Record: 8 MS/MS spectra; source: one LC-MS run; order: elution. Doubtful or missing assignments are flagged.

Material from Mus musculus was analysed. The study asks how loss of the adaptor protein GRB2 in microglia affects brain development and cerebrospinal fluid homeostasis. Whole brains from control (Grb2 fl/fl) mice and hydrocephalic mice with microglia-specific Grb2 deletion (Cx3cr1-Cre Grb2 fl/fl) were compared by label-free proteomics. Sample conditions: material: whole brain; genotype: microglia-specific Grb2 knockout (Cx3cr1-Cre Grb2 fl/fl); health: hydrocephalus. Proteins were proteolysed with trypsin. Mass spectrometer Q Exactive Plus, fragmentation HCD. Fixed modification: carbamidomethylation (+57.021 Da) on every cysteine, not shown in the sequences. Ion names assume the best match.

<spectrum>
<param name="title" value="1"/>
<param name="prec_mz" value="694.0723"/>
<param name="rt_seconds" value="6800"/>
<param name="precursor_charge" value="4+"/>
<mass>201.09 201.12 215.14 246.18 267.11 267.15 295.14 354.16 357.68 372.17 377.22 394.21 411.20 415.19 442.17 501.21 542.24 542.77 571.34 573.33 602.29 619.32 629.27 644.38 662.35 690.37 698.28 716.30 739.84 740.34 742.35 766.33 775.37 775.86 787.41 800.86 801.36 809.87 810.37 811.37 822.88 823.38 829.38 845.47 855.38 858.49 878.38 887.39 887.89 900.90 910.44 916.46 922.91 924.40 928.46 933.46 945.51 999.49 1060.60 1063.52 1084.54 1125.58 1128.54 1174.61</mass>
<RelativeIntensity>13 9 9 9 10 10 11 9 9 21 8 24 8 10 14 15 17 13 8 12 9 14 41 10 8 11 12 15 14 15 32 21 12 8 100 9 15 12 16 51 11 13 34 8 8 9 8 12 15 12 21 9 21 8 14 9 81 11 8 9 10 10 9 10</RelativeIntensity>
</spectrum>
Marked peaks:
| m/z | ion |
|---|---|
| 246.18 | y2 +VK |
| 372.17 | b3 +AYH |
| 501.21 | b4 +E |
| 629.27 | b5 +Q |
| 742.35 | b6 +L |
| 829.38 | b7 +S |
| 415.19 | b7^2+ |
| 928.46 | b8 +V |
| 999.49 | b9 +A |
| 1128.54 | b10 +E |
| 878.38 | y15-NH3^2+ |
| 354.16 | b3-H2O |
| 811.37 | b7-H2O |
| 910.44 | b8-H2O |
Candidate sequences:
1. AYHEQLSVAEITSSCFEPNSQM[+15.9949]VK via the M+2 peak - 45%
2. AYHEQLSVAEITSSCFEPN[+0.9840]SQM[+15.9949]VK via the M+1 peak - 35%
3. AYHEQLSVAEITSSCFEPNSQ[+0.9840]M[+15.9949]VK via the M+1 peak - 10%
A deamidated peptide is hard to tell from a heavier isotope of the unmodified one.

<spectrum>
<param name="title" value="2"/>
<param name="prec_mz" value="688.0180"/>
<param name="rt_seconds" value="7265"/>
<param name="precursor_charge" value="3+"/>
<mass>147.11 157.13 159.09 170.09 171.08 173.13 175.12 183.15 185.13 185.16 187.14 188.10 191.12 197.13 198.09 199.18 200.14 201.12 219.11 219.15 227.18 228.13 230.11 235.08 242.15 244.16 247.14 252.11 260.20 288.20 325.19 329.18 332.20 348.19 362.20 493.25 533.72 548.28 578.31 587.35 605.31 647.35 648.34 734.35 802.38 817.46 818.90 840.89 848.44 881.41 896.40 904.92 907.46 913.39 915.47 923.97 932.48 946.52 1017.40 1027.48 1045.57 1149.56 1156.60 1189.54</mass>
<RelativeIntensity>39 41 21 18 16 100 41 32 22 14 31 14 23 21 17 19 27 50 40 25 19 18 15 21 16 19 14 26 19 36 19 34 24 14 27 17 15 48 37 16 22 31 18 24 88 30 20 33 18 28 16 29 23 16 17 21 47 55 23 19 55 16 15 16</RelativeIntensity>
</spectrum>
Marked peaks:
| m/z | ion |
|---|---|
| 147.11 | y1 +K |
| 260.20 | y2 +L |
| 587.35 | y5 +NVN |
| 818.90 | y14^2+ |
| 923.97 | y16^2+ +PI |
| 915.47 | y16-NH3^2+ |
| 198.09 | b2-H2O |
| 1017.40 | b9-NH3 |
| 188.10 | a2 |
Candidate sequences:
1. QSPINIDEDLTQVNVNLK + a sodium ion in place of a proton (+21.982 Da) (site open) - 40%

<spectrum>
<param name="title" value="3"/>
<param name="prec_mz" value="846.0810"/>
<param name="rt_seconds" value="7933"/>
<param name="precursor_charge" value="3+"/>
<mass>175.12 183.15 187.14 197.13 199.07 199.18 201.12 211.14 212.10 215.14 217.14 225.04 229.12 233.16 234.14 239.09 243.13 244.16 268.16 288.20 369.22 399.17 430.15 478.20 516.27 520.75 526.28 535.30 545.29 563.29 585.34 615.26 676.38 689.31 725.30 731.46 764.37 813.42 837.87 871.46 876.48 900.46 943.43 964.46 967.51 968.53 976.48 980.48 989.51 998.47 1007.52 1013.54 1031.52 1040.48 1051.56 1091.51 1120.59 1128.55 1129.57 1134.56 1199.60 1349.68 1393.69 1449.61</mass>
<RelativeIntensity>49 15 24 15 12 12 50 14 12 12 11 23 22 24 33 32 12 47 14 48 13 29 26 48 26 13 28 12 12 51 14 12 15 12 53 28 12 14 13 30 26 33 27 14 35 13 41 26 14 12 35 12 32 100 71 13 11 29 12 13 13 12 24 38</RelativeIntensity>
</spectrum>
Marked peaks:
| m/z | ion |
|---|---|
| 478.20 | y4 |
| 615.26 | y5 +H |
| 943.43 | y8 +TNL |
| 1040.48 | y9 +P |
| 520.75 | y9^2+ |
| 980.48 | y17^2+ |
| 676.38 | b7 |
| 876.48 | b9 +VT |
| 1007.52 | b10 +M |
| 1349.68 | b13 +LDN |
| 976.48 | y9-CH4SO |
| 989.51 | b10-H2O |
| 563.29 | internal PTNLH |
Candidate sequences:
1. AALPSHVVTMLDNFPTNLHPM[+15.9949]SQ - 90%
Intensity explained: 26%

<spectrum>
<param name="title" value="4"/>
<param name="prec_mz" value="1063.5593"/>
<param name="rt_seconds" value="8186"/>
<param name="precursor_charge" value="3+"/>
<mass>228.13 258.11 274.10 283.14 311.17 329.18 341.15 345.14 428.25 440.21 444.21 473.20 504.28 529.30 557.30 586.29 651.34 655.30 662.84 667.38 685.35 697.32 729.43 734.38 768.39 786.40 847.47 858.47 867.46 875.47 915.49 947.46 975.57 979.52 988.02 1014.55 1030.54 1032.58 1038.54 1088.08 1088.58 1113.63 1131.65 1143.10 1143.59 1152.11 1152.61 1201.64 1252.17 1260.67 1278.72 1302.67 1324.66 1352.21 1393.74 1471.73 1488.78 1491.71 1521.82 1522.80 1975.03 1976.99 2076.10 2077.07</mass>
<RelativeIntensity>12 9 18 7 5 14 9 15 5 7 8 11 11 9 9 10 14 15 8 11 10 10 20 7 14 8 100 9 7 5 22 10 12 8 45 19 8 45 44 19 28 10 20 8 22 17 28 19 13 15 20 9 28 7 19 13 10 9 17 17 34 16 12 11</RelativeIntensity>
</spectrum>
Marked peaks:
| m/z | ion |
|---|---|
| 504.28 | y4 |
| 651.34 | y5 +F |
| 847.47 | y7 +PV |
| 975.57 | y8 +K |
| 1032.58 | y9 +G |
| 1131.65 | y10 +V |
| 1278.72 | y11 +F |
| 1393.74 | y12 +D |
| 1521.82 | y13 +Q |
| 1975.03 | y17 |
| 988.02 | y17^2+ |
| 2076.10 | y18 +T |
| 1038.54 | y18^2+ |
| 1088.08 | y19^2+ +V |
| 1152.11 | y20^2+ +Q |
| 1201.64 | y21^2+ +V |
| 1252.17 | y22^2+ +T |
| 557.30 | b6 |
| 685.35 | b7 +Q |
| 786.40 | b8 +T |
| 1113.63 | y10-H2O |
| 979.52 | y17-NH3^2+ |
| 1143.10 | y20-H2O^2+ |
| 1143.59 | y20-NH3^2+ |
| 768.39 | b8-H2O |
| 867.46 | b9-H2O |
| 1260.67 | b24-NH3^2+ |
| 529.30 | a6 |
| 228.13 | internal VQ |
| 258.11 | internal GEA |
| 274.10 | internal SGE |
| 311.17 | internal QTV-H2O |
| 329.18 | internal QTV |
| 341.15 | internal PEN |
| 345.14 | internal SGEA |
| 428.25 | internal TVQV |
| 697.32 | internal PENLQD |
| 1088.58 | y19^2+ isotope |
| 1152.61 | y20^2+ isotope |
Candidate sequences:
1. IVSGEAQTVQVTPENLQDFVGKPVFTVER via the M+1 peak - 90%
Intensity explained: 71%

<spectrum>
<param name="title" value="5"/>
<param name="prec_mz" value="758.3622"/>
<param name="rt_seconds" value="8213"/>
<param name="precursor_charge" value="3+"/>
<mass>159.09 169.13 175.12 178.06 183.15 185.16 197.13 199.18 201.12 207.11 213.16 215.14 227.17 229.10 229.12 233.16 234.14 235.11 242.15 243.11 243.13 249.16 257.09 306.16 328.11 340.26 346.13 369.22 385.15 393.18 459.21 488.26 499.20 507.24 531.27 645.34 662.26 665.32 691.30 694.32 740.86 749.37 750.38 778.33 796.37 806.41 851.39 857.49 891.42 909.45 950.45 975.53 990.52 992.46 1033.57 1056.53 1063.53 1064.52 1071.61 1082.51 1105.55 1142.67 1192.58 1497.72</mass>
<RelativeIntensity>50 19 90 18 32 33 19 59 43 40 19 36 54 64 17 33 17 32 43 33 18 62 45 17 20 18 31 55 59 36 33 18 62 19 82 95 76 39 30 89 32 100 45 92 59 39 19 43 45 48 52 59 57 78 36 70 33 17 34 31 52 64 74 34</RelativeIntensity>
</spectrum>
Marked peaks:
| m/z | ion |
|---|---|
| 175.12 | y1 +R |
| 975.53 | y8 |
| 488.26 | y8^2+ |
| 235.11 | b2 +SF |
| 207.11 | a2 |
| 159.09 | imm(W) |
Candidate sequences:
1. SFSWGIDPYDQPNAIYIER via the M+2 peak - 35%

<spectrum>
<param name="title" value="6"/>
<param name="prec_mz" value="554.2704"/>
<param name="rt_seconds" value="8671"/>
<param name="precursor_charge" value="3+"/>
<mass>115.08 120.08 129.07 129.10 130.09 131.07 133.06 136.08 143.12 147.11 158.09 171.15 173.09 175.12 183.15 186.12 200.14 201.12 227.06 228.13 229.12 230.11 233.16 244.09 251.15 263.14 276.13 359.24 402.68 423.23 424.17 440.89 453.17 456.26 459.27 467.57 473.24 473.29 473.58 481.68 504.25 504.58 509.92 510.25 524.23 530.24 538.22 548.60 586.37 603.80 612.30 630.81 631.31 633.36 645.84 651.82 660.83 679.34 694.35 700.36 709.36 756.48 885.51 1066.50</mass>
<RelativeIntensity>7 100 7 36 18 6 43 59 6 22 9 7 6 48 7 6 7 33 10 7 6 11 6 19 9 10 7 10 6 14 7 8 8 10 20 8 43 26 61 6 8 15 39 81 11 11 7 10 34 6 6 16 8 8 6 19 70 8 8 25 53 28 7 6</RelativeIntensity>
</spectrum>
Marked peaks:
| m/z | ion |
|---|---|
| 175.12 | y1 +R |
| 359.24 | y3 +AL |
| 473.29 | y4 +N |
| 586.37 | y5 +L |
| 756.48 | y7 +GL |
| 612.30 | y11^2+ |
| 660.83 | y12^2+ +P |
| 440.89 | y12^3+ |
| 709.36 | y13^2+ +P |
| 473.24 | y13^3+ |
| 244.09 | b2 +DQ |
| 158.09 | y1-NH3 |
| 456.26 | y4-NH3 |
| 603.80 | y11-NH3^2+ |
| 651.82 | y12-H2O^2+ |
| 700.36 | y13-H2O^2+ |
| 227.06 | b2-NH3 |
| 548.60 | p-NH3^3+ |
| 473.58 | y13^3+ isotope |
Candidate sequences:
1. DQPPNSVEGLLNALR with a calcium ion in place of two protons (+37.947 Da); the site is not settled - 90%

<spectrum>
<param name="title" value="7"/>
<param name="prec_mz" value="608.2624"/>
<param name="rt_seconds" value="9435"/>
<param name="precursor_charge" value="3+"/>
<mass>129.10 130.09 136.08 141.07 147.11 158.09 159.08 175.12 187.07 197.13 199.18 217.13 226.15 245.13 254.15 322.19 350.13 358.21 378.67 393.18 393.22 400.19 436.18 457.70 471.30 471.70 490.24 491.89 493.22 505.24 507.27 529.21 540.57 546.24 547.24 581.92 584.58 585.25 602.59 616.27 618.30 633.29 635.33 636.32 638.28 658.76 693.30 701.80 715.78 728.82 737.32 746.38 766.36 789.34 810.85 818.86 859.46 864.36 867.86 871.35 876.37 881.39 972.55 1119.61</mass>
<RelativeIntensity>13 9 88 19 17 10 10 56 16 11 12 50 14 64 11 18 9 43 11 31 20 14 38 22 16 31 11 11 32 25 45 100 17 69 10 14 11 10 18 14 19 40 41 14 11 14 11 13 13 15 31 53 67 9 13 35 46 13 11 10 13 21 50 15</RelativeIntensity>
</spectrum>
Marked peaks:
| m/z | ion |
|---|---|
| 175.12 | y1 +R |
| 322.19 | y2 +F |
| 393.22 | y3 +A |
| 507.27 | y4 +N |
| 635.33 | y5 +Q |
| 766.36 | y6 +M |
| 881.39 | y7 +D |
| 701.80 | y11^2+ |
| 737.32 | y12^2+ +A |
| 491.89 | y12^3+ |
| 818.86 | y13^2+ +Y |
| 546.24 | y13^3+ |
| 876.37 | y14^2+ +D |
| 584.58 | y14^3+ |
| 187.07 | b2 +AD |
| 350.13 | b3 +Y |
| 158.09 | y1-NH3 |
| 490.24 | y4-NH3 |
| 618.30 | y5-NH3 |
| 864.36 | y7-NH3 |
| 693.30 | y11-NH3^2+ |
| 728.82 | y12-NH3^2+ |
| 867.86 | y14-NH3^2+ |
| 159.08 | a2 |
| 602.59 | p-NH3^3+ |
| 136.08 | imm(Y) |
Candidate sequences:
1. ADYAQLLEDMQNAFR and a calcium ion in place of two protons (+37.947 Da), position not fixed by the fragments - 90%

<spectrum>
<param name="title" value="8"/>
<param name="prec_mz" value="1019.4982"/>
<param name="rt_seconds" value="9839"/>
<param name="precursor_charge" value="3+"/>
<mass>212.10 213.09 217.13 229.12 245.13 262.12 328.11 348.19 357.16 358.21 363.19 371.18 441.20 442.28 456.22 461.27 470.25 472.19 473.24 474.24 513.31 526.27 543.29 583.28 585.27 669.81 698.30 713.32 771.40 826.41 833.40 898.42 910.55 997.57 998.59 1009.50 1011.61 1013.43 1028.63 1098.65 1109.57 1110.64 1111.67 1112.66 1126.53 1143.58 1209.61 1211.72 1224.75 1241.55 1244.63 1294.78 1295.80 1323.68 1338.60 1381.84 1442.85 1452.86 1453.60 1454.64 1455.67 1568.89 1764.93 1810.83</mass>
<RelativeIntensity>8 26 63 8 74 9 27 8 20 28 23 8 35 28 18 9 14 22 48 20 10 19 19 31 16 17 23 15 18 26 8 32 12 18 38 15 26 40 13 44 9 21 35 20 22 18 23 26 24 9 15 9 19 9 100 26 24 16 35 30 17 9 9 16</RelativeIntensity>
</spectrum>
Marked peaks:
| m/z | ion |
|---|---|
| 363.19 | y3 +SEK |
| 583.28 | y5 +GY |
| 698.30 | y6 +D |
| 898.42 | y8 +SL |
| 1013.43 | y9 +D |
| 1126.53 | y10 +L |
| 1241.55 | y11 +D |
| 1338.60 | y12 +P |
| 669.81 | y12^2+ |
| 1810.83 | y16 |
| 245.13 | b2 +ML |
| 358.21 | b3 +L |
| 543.29 | b5 +AN |
| 771.40 | b7 +ID |
| 1143.58 | b11 |
| 1244.63 | b12 +T |
| 441.20 | y8-NH3^2+ |
| 526.27 | b5-NH3 |
| 1323.68 | b13-H2O |
| 217.13 | a2 |
| 213.09 | internal DP |
| 229.12 | internal ID |
| 328.11 | internal DPD |
| 473.24 | internal IDPF |
| 474.24 | internal PFGAT |
Candidate sequences:
1. MLLANIDPFGATPFIDPDLDSLDGYSEK via the M+2 peak - 99%
Intensity explained: 50%